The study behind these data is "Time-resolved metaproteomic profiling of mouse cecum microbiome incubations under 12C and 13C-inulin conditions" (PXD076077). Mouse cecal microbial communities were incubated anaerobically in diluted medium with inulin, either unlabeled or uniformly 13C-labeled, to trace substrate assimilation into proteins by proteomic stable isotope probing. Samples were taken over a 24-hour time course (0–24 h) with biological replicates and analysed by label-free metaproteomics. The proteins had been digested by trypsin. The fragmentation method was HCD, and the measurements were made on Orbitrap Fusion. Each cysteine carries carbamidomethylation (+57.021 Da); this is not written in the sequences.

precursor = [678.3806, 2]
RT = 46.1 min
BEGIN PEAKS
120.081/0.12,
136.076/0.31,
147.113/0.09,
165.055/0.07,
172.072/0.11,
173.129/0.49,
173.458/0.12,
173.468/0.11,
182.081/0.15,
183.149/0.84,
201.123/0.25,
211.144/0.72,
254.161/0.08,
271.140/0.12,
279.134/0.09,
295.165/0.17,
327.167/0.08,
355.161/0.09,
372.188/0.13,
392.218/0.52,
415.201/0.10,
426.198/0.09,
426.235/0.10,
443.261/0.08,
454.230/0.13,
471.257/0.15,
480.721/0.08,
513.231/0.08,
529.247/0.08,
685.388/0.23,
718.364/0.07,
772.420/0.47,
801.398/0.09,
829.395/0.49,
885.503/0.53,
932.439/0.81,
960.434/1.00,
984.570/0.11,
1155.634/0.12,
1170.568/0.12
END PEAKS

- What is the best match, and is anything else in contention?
  1) SLGNVISPNDVIK (prob. 99%)

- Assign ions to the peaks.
  - 147.113: y1
- 173.129: a2
- 201.123: b2
- 271.140: int GNV
- 355.161: b4-17
- 372.188: b4
- 426.198: int PNDV
- 443.261: a5
- 454.230: b5-17
- 471.257: b5
- 685.388: y6
- 772.420: y7
- 885.503: y8
- 984.570: y9
- 1155.634: y11

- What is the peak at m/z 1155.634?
  The ion y11 gives the peak at m/z 1155.634; it corresponds to the last 11 residues (GNVISPNDVIK), charge 1+.

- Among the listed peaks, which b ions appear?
  b2, b4 and b5.

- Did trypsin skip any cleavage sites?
  None.